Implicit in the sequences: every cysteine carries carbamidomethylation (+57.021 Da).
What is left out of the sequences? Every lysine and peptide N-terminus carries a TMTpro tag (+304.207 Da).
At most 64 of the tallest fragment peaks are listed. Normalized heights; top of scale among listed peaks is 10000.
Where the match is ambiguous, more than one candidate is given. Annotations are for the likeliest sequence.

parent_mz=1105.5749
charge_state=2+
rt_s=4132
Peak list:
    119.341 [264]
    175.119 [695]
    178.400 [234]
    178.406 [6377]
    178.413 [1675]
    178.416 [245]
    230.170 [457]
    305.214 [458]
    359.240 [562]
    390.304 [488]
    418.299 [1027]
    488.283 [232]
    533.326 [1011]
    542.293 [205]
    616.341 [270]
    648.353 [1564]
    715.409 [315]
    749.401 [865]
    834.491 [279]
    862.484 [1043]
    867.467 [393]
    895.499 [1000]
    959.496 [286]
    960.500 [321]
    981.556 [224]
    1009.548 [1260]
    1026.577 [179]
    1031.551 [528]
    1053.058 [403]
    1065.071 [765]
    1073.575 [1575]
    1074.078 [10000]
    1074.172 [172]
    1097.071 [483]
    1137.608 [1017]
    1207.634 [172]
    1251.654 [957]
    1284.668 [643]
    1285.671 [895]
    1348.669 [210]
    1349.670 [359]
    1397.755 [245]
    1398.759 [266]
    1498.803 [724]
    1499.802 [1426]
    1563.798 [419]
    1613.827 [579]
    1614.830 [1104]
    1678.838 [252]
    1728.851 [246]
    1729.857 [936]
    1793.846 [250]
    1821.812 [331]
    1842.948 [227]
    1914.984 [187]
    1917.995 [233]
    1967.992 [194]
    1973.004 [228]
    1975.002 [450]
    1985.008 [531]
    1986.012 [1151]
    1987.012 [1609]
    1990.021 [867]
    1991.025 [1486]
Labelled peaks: {"y1": 175.119, "y3": 359.240, "y4": 488.283, "y5": 616.341, "y6": 715.409, "y8": 959.496, "y11": 1348.669, "b1": 418.299, "b2": 533.326, "b3": 648.353, "b4": 749.401, "b5": 862.484, "b6": 1009.548, "b7": 1137.608, "b8": 1251.654, "y8-CH4SO": 895.499, "y11-CH4SO": 1284.668, "y12-CH4SO": 1397.755, "y13-CH4SO": 1498.803, "y14-CH4SO": 1613.827, "y15-CH4SO": 1728.851, "a1": 390.304, "a5": 834.491, "a6": 981.556, "parent-CH4SO(2+)": 1073.575, "parent-NH3(2+)": 1097.071, "intact tag": 305.214, "y8 13C": 960.500, "y11-CH4SO 13C": 1285.671, "y12-CH4SO 13C": 1398.759, "y14-CH4SO 13C": 1614.830}
Suggested sequence: IDDTIFQNPM(ox)VQEAIR
How sure: almost certain, 99%
Calculated monoisotopic mass: 2209.1374 Da
Matched intensity: 39%
Cleavages seen: 13 of 15
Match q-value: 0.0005
From protein: E3 ubiquitin-protein ligase XIAP (XIAP, P98170)
Protein positions: 366-381
Organism: Homo sapiens
Precursor neutral mass: 2209.135 Da
Residues the ladder does not order: P9-M10, A14-I15

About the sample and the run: This one is from Homo sapiens. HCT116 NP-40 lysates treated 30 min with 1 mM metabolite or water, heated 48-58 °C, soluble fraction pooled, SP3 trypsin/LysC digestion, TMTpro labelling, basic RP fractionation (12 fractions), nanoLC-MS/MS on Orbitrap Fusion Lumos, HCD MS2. Recorded for this sample: strain: HCT116; material: cell lysate; extract: soluble fraction after 48-58 °C heat gradient; multiplexed treatments: water control, O-acetyl-ADP-ribose, ADP-ribose, nicotinamide, NAD, AMP (1 mM each). For digestion, trypsin was used. These are HCD spectra acquired on Orbitrap Fusion Lumos.